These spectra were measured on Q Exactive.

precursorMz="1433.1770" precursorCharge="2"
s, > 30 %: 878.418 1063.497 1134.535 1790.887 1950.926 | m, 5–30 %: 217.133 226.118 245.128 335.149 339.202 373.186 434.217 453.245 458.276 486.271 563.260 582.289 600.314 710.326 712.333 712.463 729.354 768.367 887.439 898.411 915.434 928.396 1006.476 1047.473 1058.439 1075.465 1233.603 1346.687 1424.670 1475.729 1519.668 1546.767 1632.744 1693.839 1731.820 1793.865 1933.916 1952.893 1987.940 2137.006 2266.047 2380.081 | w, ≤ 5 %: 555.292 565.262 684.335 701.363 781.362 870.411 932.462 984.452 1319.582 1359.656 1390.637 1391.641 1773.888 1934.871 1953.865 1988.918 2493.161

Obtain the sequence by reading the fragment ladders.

The uncharged mass of the precursor at m/z 1433.1770 (2+) is 2864.339 Da.

In the y series, reading runs from the C-terminus and begins at water plus a proton (19.018):
y2 335.149: +316.131 = a gap, perhaps C(+57.02) + R
y3 434.217: +99.068 = V
y4 563.260: +129.043 = E
y5 710.326: +147.066 = F
y6 781.362: +71.036 = A
y7 878.418: +97.056 = P
y8 1006.476: +128.058 = Q
y9 1063.497: +57.021 = G
y10 1134.535: +71.038 = A
y11 1233.603: +99.068 = V
y12 1346.687: +113.084 = L/I
y13 1475.729: +129.042 = E
y14 1546.767: +71.038 = A
y15 1693.839: +147.072 = F
y16 1790.887: +97.048 = P
y17 1950.926: +160.039 = C(+57.02)
y18 2137.006: +186.080 = W
y19 2266.047: +129.041 = E
y20 2380.081: +114.034 = N
y21 2493.161: +113.080 = L/I
From: last y ion; to: whole peptide (MH+); difference: 372.19 = an unresolved gap

b ions in order from the N-terminus, measured from a proton (1.007):
b2 245.128: +244.121 = a gap, perhaps F + P, or L/I + M
b3 373.186: +128.058 = Q
b4 486.271: +113.085 = L/I
b5 600.314: +114.043 = N
b6 729.354: +129.040 = E
b7 915.434: +186.080 = W
b8 1075.465: +160.031 = C(+57.02)
b10 1319.582: +244.117 = a gap, perhaps F + P, or L/I + M
b12 1519.668: +200.086 = a gap, perhaps A + E
b13 1632.744: +113.076 = L/I
b14 1731.820: +99.076 = V
b ion 1987.940: +256.120 = a gap consistent with Q + Q

The steps fix [244.121]QLNEWC(cam)PFAELVAGQPAFEV[316.131], where a mass stands for residues that they leave open. L = Leu or Ile.

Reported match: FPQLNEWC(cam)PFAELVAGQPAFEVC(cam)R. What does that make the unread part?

244.121 = FP (calculated 244.121)
316.131 = C(cam)R (calculated 316.132)
The whole peptide comes to 2864.341 Da, against 2864.339 measured.

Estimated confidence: confident
Labelled peaks: y_2 = 335.149, y_3 = 434.217, y_4 = 563.260, y_5 = 710.326, y_6 = 781.362, y_7 = 878.418, y_8 = 1006.476, y_9 = 1063.497, y_10 = 1134.535, y_11 = 1233.603, y_12 = 1346.687, y_13 = 1475.729, y_14 = 1546.767, y_15 = 1693.839, y_16 = 1790.887, y_17 = 1950.926, y_18 = 2137.006, y_19 = 2266.047, y_20 = 2380.081, y_21 = 2493.161, b_2 = 245.128, b_3 = 373.186, b_4 = 486.271, b_5 = 600.314, b_6 = 729.354, b_7 = 915.434, b_8 = 1075.465, b_10 = 1319.582, b_12 = 1519.668, b_13 = 1632.744, b_14 = 1731.820, b_17 = 1987.940, y_16-NH3++ = 887.439, b_6-NH3 = 712.333, b_7-NH3 = 898.411, b_8-NH3 = 1058.439, a_2 = 217.133, a_4 = 458.276, a_6 = 701.363, a_8 = 1047.473, precursor-NH3++ = 1424.670, internal-PQ = 226.118, internal-PQL = 339.202, internal-PQLN = 453.245, internal-PQLNE = 582.289, internal-PQLNEW = 768.367, b_17 isotope = 1988.918